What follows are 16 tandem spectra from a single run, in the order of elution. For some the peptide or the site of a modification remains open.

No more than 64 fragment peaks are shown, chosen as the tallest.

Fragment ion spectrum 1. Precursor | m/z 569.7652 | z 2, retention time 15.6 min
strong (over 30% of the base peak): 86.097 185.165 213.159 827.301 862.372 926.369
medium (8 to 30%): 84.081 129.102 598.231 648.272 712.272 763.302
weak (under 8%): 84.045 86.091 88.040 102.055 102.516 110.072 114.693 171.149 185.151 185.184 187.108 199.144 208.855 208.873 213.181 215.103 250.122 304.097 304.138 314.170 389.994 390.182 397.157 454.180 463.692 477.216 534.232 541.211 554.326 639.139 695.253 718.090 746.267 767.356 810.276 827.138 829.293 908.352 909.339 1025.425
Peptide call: LVVDNGSGM[+15.9949]CK
Est. probability: 90%
Assigned peaks: 250.122 = y2 +CK; 397.157 = y3 +M[+15.9949]; 454.180 = y4 +G; 541.211 = y5 +S; 598.231 = y6 +G; 712.272 = y7 +N; 827.301 = y8 +D; 926.369 = y9 +V; 463.692 = y9++; 213.159 = b2 +LV; 129.102 = y1-H2O; 390.182 = y4-CH4SO; 534.232 = y6-CH4SO; 648.272 = y7-CH4SO; 695.253 = y7-NH3; 763.302 = y8-CH4SO; 810.276 = y8-NH3; 862.372 = y9-CH4SO; 908.352 = y9-H2O; 909.339 = y9-NH3; 185.165 = a2; 171.149 = internal-VV-CO; 187.108 = internal-VD-CO; 199.144 = internal-VV; 215.103 = internal-VD; 314.170 = internal-VVD; 84.081 = immonium K-NH3; 86.097 = immonium L/I; 88.040 = immonium D

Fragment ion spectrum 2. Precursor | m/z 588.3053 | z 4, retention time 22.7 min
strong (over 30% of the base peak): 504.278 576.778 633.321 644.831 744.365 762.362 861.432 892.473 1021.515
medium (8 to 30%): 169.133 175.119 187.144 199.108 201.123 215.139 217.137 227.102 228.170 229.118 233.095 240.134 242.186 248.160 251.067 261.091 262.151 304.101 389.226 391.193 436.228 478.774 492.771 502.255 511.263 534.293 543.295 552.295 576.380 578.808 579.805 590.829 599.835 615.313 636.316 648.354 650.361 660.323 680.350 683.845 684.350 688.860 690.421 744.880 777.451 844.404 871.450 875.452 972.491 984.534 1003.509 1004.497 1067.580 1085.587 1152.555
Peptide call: VKLQKEM[+15.9949]ETANAQVEELESR with an M+2 precursor
Est. probability: 95%
Assigned peaks: 175.119 = y1 +R; 262.151 = y2 +S; 391.193 = y3 +E; 504.278 = y4 +L; 633.321 = y5 +E; 762.362 = y6 +E; 861.432 = y7 +V; 228.170 = b2 +VK; 552.295 = b9++; 644.831 = b11++ +AN; 680.350 = b12++ +A; 615.313 = y5-H2O; 844.404 = y7-NH3; 578.808 = b10-H2O++; 636.316 = b11-NH3++; 201.123 = internal-VE-CO; 229.118 = internal-VE; 242.186 = internal-KL

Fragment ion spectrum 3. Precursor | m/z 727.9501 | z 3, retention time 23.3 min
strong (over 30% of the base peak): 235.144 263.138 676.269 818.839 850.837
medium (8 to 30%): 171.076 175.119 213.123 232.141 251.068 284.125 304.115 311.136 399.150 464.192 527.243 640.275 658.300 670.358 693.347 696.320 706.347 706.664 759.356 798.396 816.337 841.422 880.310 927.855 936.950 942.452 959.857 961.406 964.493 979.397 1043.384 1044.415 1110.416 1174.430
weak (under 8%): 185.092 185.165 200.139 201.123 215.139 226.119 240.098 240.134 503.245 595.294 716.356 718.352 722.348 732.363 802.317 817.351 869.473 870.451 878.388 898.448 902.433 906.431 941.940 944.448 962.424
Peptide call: YVCDPGEDKMYGM[+15.9949]PDCEGR with an M+1 precursor
Est. probability: 90%
Assigned peaks: 175.119 = y1 +R; 232.141 = y2 +G; 464.192 = y4 +CE; 676.269 = y6 +PD; 1043.384 = y9 +YGM[+15.9949]; 1174.430 = y10 +M; 802.317 = y14++; 850.837 = y15++ +P; 959.857 = y17++ +CD; 263.138 = b2 +YV; 979.397 = y9-CH4SO; 818.839 = y15-CH4SO++; 927.855 = y17-CH4SO++; 235.144 = a2; 284.125 = internal-PGE; 399.150 = internal-DPGE; 527.243 = internal-PGEDK

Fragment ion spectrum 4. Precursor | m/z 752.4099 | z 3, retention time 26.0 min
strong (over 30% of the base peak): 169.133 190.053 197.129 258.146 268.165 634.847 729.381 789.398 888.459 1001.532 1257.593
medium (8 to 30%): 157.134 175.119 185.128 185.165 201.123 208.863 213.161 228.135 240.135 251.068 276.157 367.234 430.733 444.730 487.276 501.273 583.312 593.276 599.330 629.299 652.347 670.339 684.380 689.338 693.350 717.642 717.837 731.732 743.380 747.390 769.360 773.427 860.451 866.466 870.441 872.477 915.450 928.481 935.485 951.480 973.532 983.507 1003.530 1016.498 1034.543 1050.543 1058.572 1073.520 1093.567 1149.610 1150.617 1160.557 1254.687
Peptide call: YVLHHTHIPVAVVPVKEEST
Est. probability: 85%
Assigned peaks: 593.276 = y5; 789.398 = y7 +PV; 1058.572 = y10 +AVV; 1254.687 = y12 +PV; 888.459 = b7; 444.730 = b7++; 1001.532 = b8 +I; 501.273 = b8++; 599.330 = b10++ +PV; 634.847 = b11++ +A; 684.380 = b12++ +V; 870.441 = b7-H2O; 983.507 = b8-H2O; 773.427 = b14-H2O++; 860.451 = a7; 973.532 = a8; 268.165 = internal-PVA; 367.234 = internal-PVAV; 487.276 = internal-VLHH; 583.312 = internal-PVKEE; 670.339 = internal-PVKEES

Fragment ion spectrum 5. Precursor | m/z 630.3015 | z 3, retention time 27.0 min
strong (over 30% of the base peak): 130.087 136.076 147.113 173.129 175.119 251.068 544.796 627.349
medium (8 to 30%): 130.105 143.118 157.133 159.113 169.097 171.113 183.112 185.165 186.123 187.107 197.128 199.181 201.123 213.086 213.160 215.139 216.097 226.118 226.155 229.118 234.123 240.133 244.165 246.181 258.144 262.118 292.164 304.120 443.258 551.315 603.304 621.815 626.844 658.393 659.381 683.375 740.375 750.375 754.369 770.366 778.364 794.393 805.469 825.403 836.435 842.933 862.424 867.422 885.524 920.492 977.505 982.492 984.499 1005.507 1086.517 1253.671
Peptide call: YKPAGNM[+15.9949]MGDFAQNVVK with an M+3 precursor
Est. probability: 60%
Runners-up: YKPAGN[+0.9840]M[+15.9949]MGDFAQNVVK with an M+2 precursor (30%); YKPAGNMM[+15.9949]GDFAQNVVK with an M+3 precursor (5%)
Assigned peaks, assuming the first: 147.113 = y1 +K; 246.181 = y2 +V; 173.129 = y3++ +V; 658.393 = y6 +AQN; 805.469 = y7 +F; 920.492 = y8 +D; 977.505 = y9 +G; 292.164 = b2 +YK; 778.364 = b7; 130.087 = y1-NH3; 226.118 = internal-PAG; 136.076 = immonium Y

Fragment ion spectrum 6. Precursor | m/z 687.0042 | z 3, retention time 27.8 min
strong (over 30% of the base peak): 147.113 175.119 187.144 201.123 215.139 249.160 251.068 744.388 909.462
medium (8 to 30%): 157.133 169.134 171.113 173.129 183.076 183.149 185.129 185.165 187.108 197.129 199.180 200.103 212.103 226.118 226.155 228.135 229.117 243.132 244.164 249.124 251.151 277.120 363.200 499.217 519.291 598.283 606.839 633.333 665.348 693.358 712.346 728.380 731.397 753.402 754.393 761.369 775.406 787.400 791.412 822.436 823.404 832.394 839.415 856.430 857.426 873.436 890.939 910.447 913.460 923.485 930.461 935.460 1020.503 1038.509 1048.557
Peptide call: AQEM[+15.9949]IHALQFEPSNEAVK with an M+1 precursor
Est. probability: 80%
Assigned peaks: 147.113 = y1 +K; 744.388 = y7; 873.436 = y8 +E; 1020.503 = y9 +F; 200.103 = b2 +AQ; 910.447 = b8; 1038.509 = b9 +Q; 856.430 = y15-H2O++; 183.076 = b2-NH3; 499.217 = internal-PSNEA; 598.283 = internal-PSNEAV

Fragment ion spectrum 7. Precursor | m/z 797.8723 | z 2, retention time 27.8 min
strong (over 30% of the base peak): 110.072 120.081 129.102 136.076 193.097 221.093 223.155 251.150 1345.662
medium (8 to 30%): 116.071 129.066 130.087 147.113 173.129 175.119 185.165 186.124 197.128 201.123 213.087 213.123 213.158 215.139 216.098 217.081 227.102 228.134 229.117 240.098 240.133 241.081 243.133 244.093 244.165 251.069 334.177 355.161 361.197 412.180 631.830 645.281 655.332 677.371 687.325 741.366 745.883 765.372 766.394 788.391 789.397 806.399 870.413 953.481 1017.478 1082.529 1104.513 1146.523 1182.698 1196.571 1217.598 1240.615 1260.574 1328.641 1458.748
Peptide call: GYLNEFEQM[+15.9949]YRK with an M+1 precursor
Est. probability: 99%
Assigned peaks: 147.113 = y1 +K; 741.366 = y5; 870.413 = y6 +E; 1017.478 = y7 +F; 1146.523 = y8 +E; 1260.574 = y9 +N; 687.325 = y10++ +L; 221.093 = b2 +GY; 334.177 = b3 +L; 129.102 = y1-H2O; 130.087 = y1-NH3; 677.371 = y5-CH4SO; 953.481 = y7-CH4SO; 1082.529 = y8-CH4SO; 1196.571 = y9-CH4SO; 655.332 = y10-CH4SO++; 193.097 = a2; 765.372 = p-CH4SO++; 120.081 = immonium F; 136.076 = immonium Y

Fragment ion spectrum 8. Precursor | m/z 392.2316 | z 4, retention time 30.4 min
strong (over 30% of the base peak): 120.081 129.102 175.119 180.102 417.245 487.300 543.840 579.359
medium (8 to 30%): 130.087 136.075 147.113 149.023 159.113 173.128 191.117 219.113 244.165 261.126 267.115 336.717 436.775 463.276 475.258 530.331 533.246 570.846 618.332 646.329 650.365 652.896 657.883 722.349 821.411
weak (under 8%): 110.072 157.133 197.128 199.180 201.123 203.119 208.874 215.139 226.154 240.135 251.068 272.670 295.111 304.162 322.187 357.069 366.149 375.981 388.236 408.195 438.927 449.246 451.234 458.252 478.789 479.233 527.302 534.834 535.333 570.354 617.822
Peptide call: IM[+15.9949]FALTSIKGVGRR with an M+1 precursor
Est. probability: 99%
Assigned peaks: 175.119 = y1 +R; 388.236 = y3 +GR; 130.087 = y3+++; 272.670 = y5++ +GV; 336.717 = y6++ +K; 436.775 = y8++ +SI; 487.300 = y9++ +T; 543.840 = y10++ +L; 579.359 = y11++ +A; 652.896 = y12++ +F; 261.126 = b2 +IM[+15.9949]; 408.195 = b3 +F; 479.233 = b4 +A; 527.302 = y5-NH3; 478.789 = y9-NH3++; 534.834 = y10-H2O++; 535.333 = y10-NH3++; 570.354 = y11-H2O++; 570.846 = y11-NH3++; 197.128 = b2-CH4SO; 451.234 = a4; 375.981 = p-CH4SO++++; 366.149 = internal-M[+15.9949]FA; 120.081 = immonium F

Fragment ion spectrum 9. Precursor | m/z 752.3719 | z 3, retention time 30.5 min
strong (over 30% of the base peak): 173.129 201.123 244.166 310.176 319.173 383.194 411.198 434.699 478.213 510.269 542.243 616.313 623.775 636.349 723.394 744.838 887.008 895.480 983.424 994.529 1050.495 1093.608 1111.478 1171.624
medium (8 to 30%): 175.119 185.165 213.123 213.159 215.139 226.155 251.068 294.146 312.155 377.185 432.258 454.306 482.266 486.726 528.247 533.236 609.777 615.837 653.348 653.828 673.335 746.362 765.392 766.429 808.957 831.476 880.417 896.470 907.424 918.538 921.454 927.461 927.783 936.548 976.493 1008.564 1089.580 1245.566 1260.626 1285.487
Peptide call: DRVGSTHDSQYIEIETLYK with an M+1 precursor
Est. probability: 99%
Assigned peaks: 310.176 = y2 +YK; 653.348 = y5 +ETL; 766.429 = y6 +I; 895.480 = y7 +E; 1008.564 = y8 +I; 1171.624 = y9 +Y; 377.185 = b7++; 434.699 = b8++ +D; 478.213 = b9++ +S; 542.243 = b10++ +Q; 623.775 = b11++ +Y; 744.838 = b13++ +IE; 411.198 = b4-NH3; 533.236 = b10-H2O++; 907.424 = b16-H2O++; 746.362 = p-NH3+++

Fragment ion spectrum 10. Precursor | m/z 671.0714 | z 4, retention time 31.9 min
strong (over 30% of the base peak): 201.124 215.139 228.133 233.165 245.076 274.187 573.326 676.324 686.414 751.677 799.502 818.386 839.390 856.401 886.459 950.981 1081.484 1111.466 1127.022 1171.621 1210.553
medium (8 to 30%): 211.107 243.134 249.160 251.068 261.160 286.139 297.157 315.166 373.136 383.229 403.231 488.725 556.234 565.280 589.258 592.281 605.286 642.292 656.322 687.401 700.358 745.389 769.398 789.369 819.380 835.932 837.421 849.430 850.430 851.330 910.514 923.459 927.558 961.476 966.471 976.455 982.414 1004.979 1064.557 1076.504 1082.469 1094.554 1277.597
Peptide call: INSIDEYANRLVDSNHYASDEVR with an M+1 precursor
Est. probability: 99%
Assigned peaks: 274.187 = y2 +VR; 403.231 = y3 +E; 605.286 = y5 +SD; 676.324 = y6 +A; 839.390 = y7 +Y; 976.455 = y8 +H; 488.725 = y8++; 589.258 = y10++ +SN; 592.281 = y15+++; 923.459 = y16++ +A; 1004.979 = y17++ +Y; 1127.022 = y19++ +DE; 751.677 = y19+++; 789.369 = y20+++ +I; 818.386 = y21+++ +S; 856.401 = y22+++ +N; 228.133 = b2 +IN; 315.166 = b3 +S; 211.107 = b2-NH3; 297.157 = b3-H2O

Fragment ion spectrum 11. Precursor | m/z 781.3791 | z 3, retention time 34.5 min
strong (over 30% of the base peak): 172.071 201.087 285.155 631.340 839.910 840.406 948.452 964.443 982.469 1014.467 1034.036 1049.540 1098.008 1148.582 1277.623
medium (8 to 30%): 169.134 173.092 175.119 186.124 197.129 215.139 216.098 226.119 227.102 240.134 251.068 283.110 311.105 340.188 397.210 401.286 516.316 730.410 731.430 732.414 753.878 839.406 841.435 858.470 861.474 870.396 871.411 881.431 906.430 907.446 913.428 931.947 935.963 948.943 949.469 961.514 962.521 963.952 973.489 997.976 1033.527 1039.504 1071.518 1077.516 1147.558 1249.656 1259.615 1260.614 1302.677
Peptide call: EALTTM[+15.9949]GDRFTEDQVDDILR with an M+1 precursor
Est. probability: 90%
Assigned peaks: 175.119 = y1 +R; 401.286 = y3 +IL; 516.316 = y4 +D; 631.340 = y5 +D; 730.410 = y6 +V; 858.470 = y7 +Q; 973.489 = y8 +D; 753.878 = y12++; 839.910 = y14++ +GD; 913.428 = y15++ +M[+15.9949]; 963.952 = y16++ +T; 1014.467 = y17++ +T; 201.087 = b2 +EA; 841.435 = y7-NH3; 881.431 = y15-CH4SO++; 931.947 = y16-CH4SO++; 982.469 = y17-CH4SO++; 1098.008 = y19-NH3++; 397.210 = b4-H2O; 173.092 = a2; 840.406 = y14++ isotope

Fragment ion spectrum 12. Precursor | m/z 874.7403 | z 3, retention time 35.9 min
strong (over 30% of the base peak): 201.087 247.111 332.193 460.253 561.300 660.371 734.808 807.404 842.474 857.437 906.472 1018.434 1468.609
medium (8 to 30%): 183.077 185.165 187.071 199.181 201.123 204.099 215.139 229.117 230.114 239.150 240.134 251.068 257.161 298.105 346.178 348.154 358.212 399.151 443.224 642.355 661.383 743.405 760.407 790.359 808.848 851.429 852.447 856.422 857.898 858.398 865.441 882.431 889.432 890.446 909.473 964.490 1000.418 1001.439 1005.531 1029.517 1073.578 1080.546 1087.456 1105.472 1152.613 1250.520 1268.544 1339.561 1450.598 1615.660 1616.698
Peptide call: EADTDSDGKVSYAEFVVM[+15.9949]VTQKGQ with an M+2 precursor
Est. probability: 99%
Assigned peaks: 204.099 = y2 +GQ; 332.193 = y3 +K; 460.253 = y4 +Q; 561.300 = y5 +T; 660.371 = y6 +V; 807.404 = y7 +M[+15.9949]; 906.472 = y8 +V; 1005.531 = y9 +V; 1152.613 = y10 +F; 851.429 = y15++; 201.087 = b2 +EA; 1018.434 = b10; 1105.472 = b11 +S; 1268.544 = b12 +Y; 1339.561 = b13 +A; 1468.609 = b14 +E; 734.808 = b14++; 1615.660 = b15 +F; 187.071 = y2-NH3; 443.224 = y4-NH3; 642.355 = y6-H2O; 743.405 = y7-CH4SO; 842.474 = y8-CH4SO; 183.077 = b2-H2O; 298.105 = b3-H2O; 399.151 = b4-H2O; 1000.418 = b10-H2O; 1087.456 = b11-H2O; 1250.520 = b12-H2O; 1450.598 = b14-H2O; 201.123 = internal-VT; 230.114 = internal-TQ; 247.111 = internal-VM[+15.9949]; 257.161 = internal-QK; 346.178 = internal-VVM[+15.9949]; 348.154 = internal-AEF; 358.212 = internal-TQK

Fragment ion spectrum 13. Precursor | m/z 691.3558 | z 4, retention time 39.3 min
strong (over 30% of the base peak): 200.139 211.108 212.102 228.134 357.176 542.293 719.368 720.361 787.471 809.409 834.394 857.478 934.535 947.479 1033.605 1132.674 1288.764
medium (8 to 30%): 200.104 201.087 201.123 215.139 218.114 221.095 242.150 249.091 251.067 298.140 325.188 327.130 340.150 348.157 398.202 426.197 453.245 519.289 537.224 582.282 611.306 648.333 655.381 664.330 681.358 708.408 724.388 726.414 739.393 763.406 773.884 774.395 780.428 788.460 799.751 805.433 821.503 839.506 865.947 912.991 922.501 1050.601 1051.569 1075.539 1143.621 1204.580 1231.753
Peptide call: M[+15.9949]TVQALENKLATLQEQLDAESKER with an M+1 precursor
Est. probability: 90%
Runners-up: M[+15.9949]TVQALEN[+0.9840]KLATLQEQLDAESKER (5%)
The extra dalton could be deamidation or an isotope peak.
Assigned peaks, assuming the first: 519.289 = y4; 648.333 = y5 +E; 719.368 = y6 +A; 834.394 = y7 +D; 947.479 = y8 +L; 1075.539 = y9 +Q; 1204.580 = y10 +E; 773.884 = y13++ +TLQ; 809.409 = y14++ +A; 865.947 = y15++ +L; 805.433 = y21+++; 249.091 = b2 +M[+15.9949]T; 348.157 = b3 +V; 221.095 = a2; 357.176 = internal-LEN

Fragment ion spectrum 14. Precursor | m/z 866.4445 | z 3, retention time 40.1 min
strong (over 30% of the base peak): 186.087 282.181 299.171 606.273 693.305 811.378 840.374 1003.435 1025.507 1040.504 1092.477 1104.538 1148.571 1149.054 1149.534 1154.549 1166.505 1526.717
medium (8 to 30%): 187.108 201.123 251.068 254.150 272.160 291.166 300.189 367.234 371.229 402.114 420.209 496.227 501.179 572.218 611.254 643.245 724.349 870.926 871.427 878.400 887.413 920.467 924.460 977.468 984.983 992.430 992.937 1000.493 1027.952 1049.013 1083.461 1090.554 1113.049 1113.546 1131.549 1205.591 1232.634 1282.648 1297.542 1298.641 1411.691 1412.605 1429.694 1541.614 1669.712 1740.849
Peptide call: VSLAQQEVTIDEKETISLDCFAR with an M+2 precursor
Est. probability: 80%
Runners-up: VSLAQ[+0.9840]QEVTIDEKETISLDCFAR with an M+1 precursor (5%)
The extra dalton could be deamidation or an isotope peak.
Assigned peaks, assuming the first: 496.227 = y4; 611.254 = y5 +D; 724.349 = y6 +L; 811.378 = y7 +S; 924.460 = y8 +I; 1025.507 = y9 +T; 1154.549 = y10 +E; 1282.648 = y11 +K; 1411.691 = y12 +E; 1526.717 = y13 +D; 1740.849 = y15 +TI; 870.926 = y15++; 920.467 = y16++ +V; 984.983 = y17++ +E; 1049.013 = y18++ +Q; 1113.049 = y19++ +Q; 1148.571 = y20++ +A; 187.108 = b2 +VS; 300.189 = b3 +L; 371.229 = b4 +A; 1040.504 = y18-NH3++; 1104.538 = y19-NH3++; 282.181 = b3-H2O; 254.150 = internal-SLA-H2O; 272.160 = internal-SLA; 871.427 = y15++ isotope; 1113.546 = y19++ isotope

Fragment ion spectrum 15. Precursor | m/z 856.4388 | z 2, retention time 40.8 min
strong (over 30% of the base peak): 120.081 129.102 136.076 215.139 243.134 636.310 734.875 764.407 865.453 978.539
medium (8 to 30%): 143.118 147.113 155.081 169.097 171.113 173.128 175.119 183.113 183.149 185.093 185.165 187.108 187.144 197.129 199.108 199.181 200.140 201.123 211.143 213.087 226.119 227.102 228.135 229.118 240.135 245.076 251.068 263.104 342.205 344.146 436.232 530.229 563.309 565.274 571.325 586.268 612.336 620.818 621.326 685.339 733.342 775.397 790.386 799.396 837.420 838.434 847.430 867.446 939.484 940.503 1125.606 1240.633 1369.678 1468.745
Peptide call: IEVEDFLTKAENFR with an M+1 precursor
Est. probability: 99%
Assigned peaks: 175.119 = y1 +R; 436.232 = y3 +NF; 565.274 = y4 +E; 636.310 = y5 +A; 764.407 = y6 +K; 865.453 = y7 +T; 978.539 = y8 +L; 1125.606 = y9 +F; 563.309 = y9++; 1240.633 = y10 +D; 620.818 = y10++; 1369.678 = y11 +E; 685.339 = y11++; 1468.745 = y12 +V; 734.875 = y12++; 799.396 = y13++ +E; 243.134 = b2 +IE; 342.205 = b3 +V; 586.268 = b5 +ED; 733.342 = b6 +F; 790.386 = y13-H2O++; 215.139 = a2; 847.430 = p-NH3++; 200.140 = internal-KA; 201.123 = internal-EV-CO; 229.118 = internal-EV; 245.076 = internal-ED; 263.104 = internal-DF; 344.146 = internal-VED; 120.081 = immonium F

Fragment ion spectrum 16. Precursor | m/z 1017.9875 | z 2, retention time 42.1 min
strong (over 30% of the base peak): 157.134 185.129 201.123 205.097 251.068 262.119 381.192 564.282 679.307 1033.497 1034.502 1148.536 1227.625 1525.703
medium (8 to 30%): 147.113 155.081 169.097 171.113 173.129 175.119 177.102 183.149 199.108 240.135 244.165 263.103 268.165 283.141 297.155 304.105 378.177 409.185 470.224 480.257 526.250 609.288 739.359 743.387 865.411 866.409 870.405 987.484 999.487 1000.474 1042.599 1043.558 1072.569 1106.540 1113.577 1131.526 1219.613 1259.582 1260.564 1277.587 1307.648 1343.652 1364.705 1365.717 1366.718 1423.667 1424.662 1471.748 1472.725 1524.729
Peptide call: GFGFVTFQDPASVDSVCQK with an M+3 precursor
Est. probability: 80%
Runners-up: GFGFVTFQ[+0.9840]DPASVDSVCQK with an M+2 precursor (10%)
The extra dalton could be deamidation or an isotope peak.
Assigned peaks, assuming the first: 147.113 = y1 +K; 378.177 = y3 +CQ; 564.282 = y5 +SV; 679.307 = y6 +D; 865.411 = y8 +SV; 1033.497 = y10 +PA; 1148.536 = y11 +D; 1423.667 = y13 +FQ; 205.097 = b2 +GF; 262.119 = b3 +G; 409.185 = b4 +F; 866.409 = b8-H2O; 177.102 = a2; 381.192 = a4; 470.224 = internal-PASVD; 1034.502 = y10 isotope; 1424.662 = y13 isotope

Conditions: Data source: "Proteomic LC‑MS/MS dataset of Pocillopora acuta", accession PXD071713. Species sampled: Pocillopora acuta. Conditions of this sample: material: whole larvae (pool of 10); time: planula larva. Digestion enzyme: trypsin. MS/MS on Q Exactive HF, fragmentation by HCD.